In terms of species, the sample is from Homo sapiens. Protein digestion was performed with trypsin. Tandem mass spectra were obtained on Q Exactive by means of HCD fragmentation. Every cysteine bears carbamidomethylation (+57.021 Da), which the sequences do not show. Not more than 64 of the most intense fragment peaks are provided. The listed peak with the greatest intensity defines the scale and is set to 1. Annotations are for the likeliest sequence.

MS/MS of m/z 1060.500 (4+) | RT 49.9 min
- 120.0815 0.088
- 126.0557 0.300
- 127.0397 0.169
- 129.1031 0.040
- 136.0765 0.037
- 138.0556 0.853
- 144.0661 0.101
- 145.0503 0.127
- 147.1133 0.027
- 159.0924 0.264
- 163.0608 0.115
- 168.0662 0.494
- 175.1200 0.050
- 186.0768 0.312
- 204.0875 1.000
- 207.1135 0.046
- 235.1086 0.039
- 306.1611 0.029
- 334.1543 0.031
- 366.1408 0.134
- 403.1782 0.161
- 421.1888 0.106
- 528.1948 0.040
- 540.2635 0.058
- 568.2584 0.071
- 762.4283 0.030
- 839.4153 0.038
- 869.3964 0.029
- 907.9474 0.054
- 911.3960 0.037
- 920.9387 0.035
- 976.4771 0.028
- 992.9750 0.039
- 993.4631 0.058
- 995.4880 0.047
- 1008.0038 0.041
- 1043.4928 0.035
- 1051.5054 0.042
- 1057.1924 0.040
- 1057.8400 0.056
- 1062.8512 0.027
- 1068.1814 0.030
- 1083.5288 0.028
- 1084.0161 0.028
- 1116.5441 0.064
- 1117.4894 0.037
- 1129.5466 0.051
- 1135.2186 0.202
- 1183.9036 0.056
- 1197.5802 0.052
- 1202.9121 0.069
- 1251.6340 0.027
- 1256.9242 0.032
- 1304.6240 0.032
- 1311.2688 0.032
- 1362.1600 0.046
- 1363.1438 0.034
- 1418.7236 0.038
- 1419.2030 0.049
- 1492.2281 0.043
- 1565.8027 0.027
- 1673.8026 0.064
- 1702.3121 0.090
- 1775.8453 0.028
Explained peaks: 175.1200: y1 +R, 235.1086: b2 +FS, 421.1888: b3 +W, 568.2584: b4 +F, 911.3960: b7 +IDD, 992.9750: b17^2, 403.1782: b3-H2O, 207.1135: a2, 540.2635: a4, 138.0556: HexNAc fragment, 144.0661: HexNAc fragment, 168.0662: HexNAc-2H2O, 186.0768: HexNAc-H2O, 204.0875: HexNAc, 366.1408: HexHexNAc, 528.1948: Hex2HexNAc, 1183.9036: Y2^3, 1673.8026: Y1^2, 306.1611: internal WF-CO, 334.1543: internal WF, 120.0815: immonium F, 159.0924: immonium W
Match: FSWFIDDVEVHTAQTHAPEKQSNSTLR with an N-glycan of about 1095 Da, composition not settled
Estimated probability: 90%
Precursor neutral mass: 4237.971 Da